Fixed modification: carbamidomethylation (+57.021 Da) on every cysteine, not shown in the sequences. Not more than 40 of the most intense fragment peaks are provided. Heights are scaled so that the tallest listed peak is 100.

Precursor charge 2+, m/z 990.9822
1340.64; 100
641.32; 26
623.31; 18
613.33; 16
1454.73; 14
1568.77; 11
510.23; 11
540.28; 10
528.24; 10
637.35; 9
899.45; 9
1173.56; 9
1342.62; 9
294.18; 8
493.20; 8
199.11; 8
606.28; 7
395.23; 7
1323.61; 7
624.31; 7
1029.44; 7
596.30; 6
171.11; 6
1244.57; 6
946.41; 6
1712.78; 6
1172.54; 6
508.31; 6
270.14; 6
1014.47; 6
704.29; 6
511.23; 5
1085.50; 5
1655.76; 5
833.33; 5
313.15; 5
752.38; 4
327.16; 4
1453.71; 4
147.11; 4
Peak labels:
147.11,y1
294.18,y2
395.23,y3
508.31,y4
637.35,y5
752.38,y6
899.45,y7
1014.47,y8
1085.50,y9
1172.54,y10
1340.64,y12
1453.71,y13
199.11,b2
270.14,b3
327.16,b4
528.24,b6
641.32,b7
1323.61,y12-NH3
510.23,b6-H2O
623.31,b7-H2O
171.11,a2
613.33,a7
313.15,internal PAGS
540.28,internal PAGSNL
Putative IDs:
- TPAGSNLPASADFDELTFK - 0.99
Mods: none
Cleavages seen: 15 of 18
From protein: DM2 domain-containing protein (SMACR_07805, A0A8S8ZKA4)
Species: Sordaria macrospora

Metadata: Species: Sordaria macrospora. Conditions of this sample: strain: R19027 (wild type); genotype: wild type; genome: PRJNA391581; material: mycelium; time: 7 days; medium: BMM liquid medium; method: trypsin digestion, pH 8. Peptides were produced with trypsin as the protease.